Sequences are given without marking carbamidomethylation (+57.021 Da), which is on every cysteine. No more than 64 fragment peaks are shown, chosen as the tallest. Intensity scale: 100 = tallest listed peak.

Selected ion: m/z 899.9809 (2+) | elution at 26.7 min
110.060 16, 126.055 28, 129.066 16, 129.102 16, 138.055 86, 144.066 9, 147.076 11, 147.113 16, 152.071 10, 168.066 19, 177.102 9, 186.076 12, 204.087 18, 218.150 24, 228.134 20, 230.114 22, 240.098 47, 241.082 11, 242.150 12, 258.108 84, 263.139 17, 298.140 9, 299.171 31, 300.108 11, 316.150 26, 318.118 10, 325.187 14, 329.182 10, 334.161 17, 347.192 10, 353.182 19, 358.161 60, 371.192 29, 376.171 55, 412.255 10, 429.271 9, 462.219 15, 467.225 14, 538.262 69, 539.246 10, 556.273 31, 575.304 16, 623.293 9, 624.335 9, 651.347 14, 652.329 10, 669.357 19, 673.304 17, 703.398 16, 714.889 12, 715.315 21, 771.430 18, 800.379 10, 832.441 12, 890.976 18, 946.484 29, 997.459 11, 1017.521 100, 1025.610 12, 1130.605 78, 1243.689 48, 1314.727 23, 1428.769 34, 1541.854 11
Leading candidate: EQINALIANEKLDEAK
Estimated probability: 99%
Chemical formula: C77H131N21O28; Calculated mass: 1797.9472 Da; Backbone bonds with an ion: 14 of 15; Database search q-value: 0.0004
Assignments:
  129.10 y1-H2O
  147.11 y1
  218.15 y2
  228.13 int(IN)
  230.11 a2
  240.10 b2-H2O
  241.08 b2-NH3
  242.15 int(QI)
  258.11 b2
  299.17 int(INA)
  329.18 y3-H2O
  347.19 y3
  353.18 b3-H2O
  358.16 int(LDE)
  371.19 b3
  412.26 int(INAL)
  462.22 y4
  467.23 b4-H2O
  538.26 b5-H2O
  539.25 b5-NH3
  556.27 b5
  575.30 y5
  651.35 b6-H2O
  652.33 b6-NH3
  669.36 b6
  703.40 y6
  714.89 y13++
  771.43 y14++
  832.44 y7
  890.98 precursor-H2O++
  946.48 y8
  1017.52 y9
  1130.61 y10
  1243.69 y11
  1314.73 y12
  1428.77 y13
  1541.85 y14

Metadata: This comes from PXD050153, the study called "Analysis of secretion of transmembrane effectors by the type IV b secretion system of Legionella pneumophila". The sample was sourced from Legionella pneumophila. Peptides were produced with trypsin as the protease. Instrument used: Q Exactive. Fragmentation used: HCD.